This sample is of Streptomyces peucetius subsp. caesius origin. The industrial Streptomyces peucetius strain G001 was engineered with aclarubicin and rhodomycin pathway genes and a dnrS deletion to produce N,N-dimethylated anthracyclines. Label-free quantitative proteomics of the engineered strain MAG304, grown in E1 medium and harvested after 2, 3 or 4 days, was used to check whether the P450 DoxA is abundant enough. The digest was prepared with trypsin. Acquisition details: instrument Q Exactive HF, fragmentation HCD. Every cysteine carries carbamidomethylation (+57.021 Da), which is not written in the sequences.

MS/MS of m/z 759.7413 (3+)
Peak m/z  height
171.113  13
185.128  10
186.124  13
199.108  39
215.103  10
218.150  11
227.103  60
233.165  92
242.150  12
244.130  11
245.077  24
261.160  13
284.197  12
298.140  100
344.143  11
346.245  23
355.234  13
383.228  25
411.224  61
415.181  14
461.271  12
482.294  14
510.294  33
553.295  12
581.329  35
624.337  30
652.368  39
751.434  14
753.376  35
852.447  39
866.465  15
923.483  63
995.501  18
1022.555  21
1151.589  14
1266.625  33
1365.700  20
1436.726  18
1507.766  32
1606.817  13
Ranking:
1) FIPEALVAAVDEVAVEYDKAK	confident
Modified residues: none | Chemical formula: C105H165N23O33 | Matched intensity: 85% | Cleavages seen: 14 of 20 | From protein: Tryptophan synthase beta chain (trpB, A0ABY6I3M5) | Protein's organism: Streptomyces peucetius | Neutral mass: 2276.202 Da | Order not shown by the fragments: F1-I2, P3-V7, A20-K21
Peak annotations: internal VA = 171.113 | internal AL = 185.128 | internal PE-CO = 199.108 | internal VD = 215.103 | y2 = 218.150 | internal PE = 227.103 | a2 = 233.165 | internal VAA = 242.150 | internal DK = 244.130 | internal DE = 245.077 | b2 = 261.160 | internal ALV = 284.197 | internal PEA = 298.140 | internal VDE = 344.143 | y3 = 346.245 | internal ALVA = 355.234 | internal IPEA = 411.224 | internal AVDE = 415.181 | y4 = 461.271 | internal PEALV = 510.294 | internal PEALVA = 581.329 | y5 = 624.337 | y6 = 753.376 | y7 = 852.447 | y8 = 923.483 | y9 = 1022.555 | y10 = 1151.589 | y11 = 1266.625 | y12 = 1365.700 | y13 = 1436.726 | y14 = 1507.766